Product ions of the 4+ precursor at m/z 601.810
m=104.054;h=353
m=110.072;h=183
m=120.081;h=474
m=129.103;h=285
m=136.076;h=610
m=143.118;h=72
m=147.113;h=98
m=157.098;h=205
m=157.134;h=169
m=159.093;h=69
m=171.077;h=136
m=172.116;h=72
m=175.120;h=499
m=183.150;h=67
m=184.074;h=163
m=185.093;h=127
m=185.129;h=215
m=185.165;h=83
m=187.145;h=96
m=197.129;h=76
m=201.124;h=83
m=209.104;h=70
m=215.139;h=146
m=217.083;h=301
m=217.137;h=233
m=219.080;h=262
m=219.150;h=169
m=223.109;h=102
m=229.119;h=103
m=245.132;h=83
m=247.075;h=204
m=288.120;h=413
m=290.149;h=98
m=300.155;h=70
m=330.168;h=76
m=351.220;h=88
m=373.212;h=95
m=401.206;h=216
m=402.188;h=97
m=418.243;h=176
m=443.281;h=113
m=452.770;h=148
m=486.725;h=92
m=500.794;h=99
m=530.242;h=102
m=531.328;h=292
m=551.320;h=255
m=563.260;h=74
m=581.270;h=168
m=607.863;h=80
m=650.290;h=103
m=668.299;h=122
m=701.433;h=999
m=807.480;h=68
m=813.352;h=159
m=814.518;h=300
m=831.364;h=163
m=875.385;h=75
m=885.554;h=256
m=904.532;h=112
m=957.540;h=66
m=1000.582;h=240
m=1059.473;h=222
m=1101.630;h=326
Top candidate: SPSTHASYLDMITDAIVALKDR (almost certain)
Modifications: none | Calculated mass: 2403.2104 Da | Matched intensity: 78% | Cleavages seen: 15 of 21 | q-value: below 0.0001 | Source protein: Histone H1 (hH1, Q8J0U2) | Protein's organism: Neurospora crassa | Neutral mass: 2403.211 Da
Peaks accounted for:
ion	m/z
immonium M	104.054
immonium H	110.072
immonium Y	136.076
a2+	157.098
AI-CO internal	157.134
y1+	175.120
b2+	185.093
AI internal	185.129
IT-CO internal	187.145
IT-H2O internal	197.129
LD-CO internal	201.124
HA internal	209.104
IT internal	215.139
TD internal	217.083
MI-CO internal	217.137
DM-CO internal	219.080
LD internal	229.119
MI internal	245.132
DM internal	247.075
TDA internal	288.120
y2+	290.149
DAI internal	300.155
ITD internal	330.168
y6++	351.220
ITDA internal	401.206
y3+	418.243
y8++	443.281
y9++	500.794
b10++	530.242
y4+	531.328
y10++	551.320
b6-H2O+	563.260
b6+	581.270
y11++	607.863
b7-H2O+	650.290
b7+	668.299
y6+	701.433
b8-H2O+	813.352
y7+	814.518
b8+	831.364
y8+	885.554
y9+	1000.582
b10+	1059.473
y10+	1101.630

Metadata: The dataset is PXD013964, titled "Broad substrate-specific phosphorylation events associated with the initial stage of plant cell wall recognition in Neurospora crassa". Source organism: Neurospora crassa. Protein digestion was performed with trypsin. Measured on Q Exactive.